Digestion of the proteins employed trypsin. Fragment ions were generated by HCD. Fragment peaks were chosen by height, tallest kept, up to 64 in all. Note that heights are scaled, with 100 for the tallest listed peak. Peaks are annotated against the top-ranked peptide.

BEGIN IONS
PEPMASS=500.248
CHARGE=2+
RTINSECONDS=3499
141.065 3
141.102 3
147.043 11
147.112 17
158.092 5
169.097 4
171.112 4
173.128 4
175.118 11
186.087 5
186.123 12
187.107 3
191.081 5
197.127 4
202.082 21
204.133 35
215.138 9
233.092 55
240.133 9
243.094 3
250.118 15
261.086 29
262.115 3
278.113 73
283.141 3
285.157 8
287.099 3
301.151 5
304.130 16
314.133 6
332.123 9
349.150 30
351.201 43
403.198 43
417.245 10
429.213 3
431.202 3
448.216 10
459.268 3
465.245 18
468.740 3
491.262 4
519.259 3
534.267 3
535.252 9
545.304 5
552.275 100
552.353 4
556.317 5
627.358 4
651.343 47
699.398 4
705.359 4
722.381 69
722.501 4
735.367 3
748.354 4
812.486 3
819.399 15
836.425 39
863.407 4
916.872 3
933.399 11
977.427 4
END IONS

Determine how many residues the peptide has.
Length: 9 residues.

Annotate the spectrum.
- 147.112: y1 +K
- 204.133: y2 +G
- 351.201: y3 +F
- 465.245: y4 +N
- 552.275: y5 +S
- 651.343: y6 +V
- 722.381: y7 +A
- 836.425: y8 +N
- 278.113: b2 +YN
- 349.150: b3 +A
- 448.216: b4 +V
- 535.252: b5 +S
- 186.123: y2-H2O
- 187.107: y2-NH3
- 534.267: y5-H2O
- 705.359: y7-NH3
- 819.399: y8-NH3
- 261.086: b2-NH3
- 332.123: b3-NH3
- 250.118: a2
- 158.092: int(NA-CO)
- 171.112: int(AV)
- 186.087: int(NA)
- 202.082: int(SN)
- 283.141: int(VSN-H2O)
- 285.157: int(NAV)
- 301.151: int(VSN)

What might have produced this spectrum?
YNAVSNFGK
ID confidence: 0.99
Other candidates: -

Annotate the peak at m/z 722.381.
m/z 722.381: y7, the last 7 residues (AVSNFGK), charge 1+.